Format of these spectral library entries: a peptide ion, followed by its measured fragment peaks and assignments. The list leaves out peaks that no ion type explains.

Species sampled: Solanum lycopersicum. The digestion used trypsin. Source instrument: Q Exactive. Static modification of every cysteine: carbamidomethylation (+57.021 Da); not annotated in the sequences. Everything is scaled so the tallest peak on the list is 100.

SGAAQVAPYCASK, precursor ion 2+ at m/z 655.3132
129.102	21	y1-H2O
145.061	15	b2
200.102	17	internal AQ
216.098	75	b3
287.136	22	b4
465.215	37	y4
725.328	100	y6
796.368	85	y7
895.439	38	y8
Confidence: near certain

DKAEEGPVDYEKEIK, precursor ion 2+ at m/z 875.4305
129.102	97	y1-H2O
136.076	9	imm(Y)
147.113	36	y1
226.119	36	b2-H2O
244.129	33	b2
260.197	36	y2
297.155	37	b3-H2O
315.165	20	b3
371.230	12	y3-H2O
444.209	38	b4
517.340	17	y4
573.253	37	b5
753.874	12	y13(2+)
809.436	53	y6
817.914	21	y14(2+)
866.422	35	precursor-H2O(2+)
924.472	12	y7
941.416	34	b9
1120.590	44	y9
1177.612	100	y10
1289.617	16	y11-NH3
1306.660	56	y11
1435.688	37	y12
1506.733	42	y13
Confidence: near certain